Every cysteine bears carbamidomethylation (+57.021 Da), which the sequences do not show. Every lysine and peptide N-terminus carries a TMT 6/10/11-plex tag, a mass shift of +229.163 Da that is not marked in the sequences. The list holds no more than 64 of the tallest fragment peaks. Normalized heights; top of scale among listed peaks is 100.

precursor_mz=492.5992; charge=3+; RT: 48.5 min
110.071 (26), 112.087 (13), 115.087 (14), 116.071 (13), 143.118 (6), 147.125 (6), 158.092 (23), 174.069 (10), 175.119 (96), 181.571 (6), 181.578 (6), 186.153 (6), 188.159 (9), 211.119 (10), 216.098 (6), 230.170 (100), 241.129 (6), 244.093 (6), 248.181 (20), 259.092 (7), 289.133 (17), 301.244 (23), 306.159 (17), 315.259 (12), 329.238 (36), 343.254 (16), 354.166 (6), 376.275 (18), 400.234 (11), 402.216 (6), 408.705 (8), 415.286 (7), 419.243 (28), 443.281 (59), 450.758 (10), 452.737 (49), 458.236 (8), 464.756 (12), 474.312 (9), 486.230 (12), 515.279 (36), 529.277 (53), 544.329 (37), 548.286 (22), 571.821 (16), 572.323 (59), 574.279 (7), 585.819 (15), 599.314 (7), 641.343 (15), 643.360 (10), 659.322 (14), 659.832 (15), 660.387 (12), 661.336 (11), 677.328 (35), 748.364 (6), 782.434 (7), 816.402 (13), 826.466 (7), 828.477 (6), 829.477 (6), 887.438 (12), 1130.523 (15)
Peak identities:
175.119,y1
306.159,y2
419.243,y3
548.286,y4
677.328,y5
452.737,y7^2+
574.279,y9^2+
329.238,b1
443.281,b2
572.323,b3
643.360,b4
400.234,b5^2+
464.756,b6^2+
529.277,b7^2+
585.819,b8^2+
158.092,y1-NH3
289.133,y2-NH3
402.216,y3-NH3
659.322,y5-H2O
816.402,y6-NH3
408.705,y6-NH3^2+
887.438,y7-NH3
1130.523,y9-NH3
782.434,b5-NH3
301.244,a1
415.286,a2
544.329,a3
216.098,int NE-CO
244.093,int NE
259.092,int EE
486.230,int EARE
112.087,imm R-NH3
230.170,tag ion
Best hit: VNEAREELMR
Confidence: 0.99
Molecular formula: C58[13C]4H107N18[15N]O20S
Intensity explained: 70%
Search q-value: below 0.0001

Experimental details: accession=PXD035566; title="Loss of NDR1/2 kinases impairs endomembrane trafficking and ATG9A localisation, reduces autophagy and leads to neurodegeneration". organism=Mus musculus. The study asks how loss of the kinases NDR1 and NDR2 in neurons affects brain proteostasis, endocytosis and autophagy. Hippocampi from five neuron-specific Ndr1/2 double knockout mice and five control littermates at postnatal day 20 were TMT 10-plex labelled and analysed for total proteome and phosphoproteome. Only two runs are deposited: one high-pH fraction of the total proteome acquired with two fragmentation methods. Sample details: strain: C57BL/6J background; material: hippocampus; time: postnatal day 20; extract: total proteome (phospho-enrichment flow-through), high-pH reversed-phase fraction; tmt mix: 5 control and 5 Ndr1/2 double knockout hippocampi; fraction: high-pH fraction 4. Digest: trypsin. Acquisition: HCD on Orbitrap Eclipse.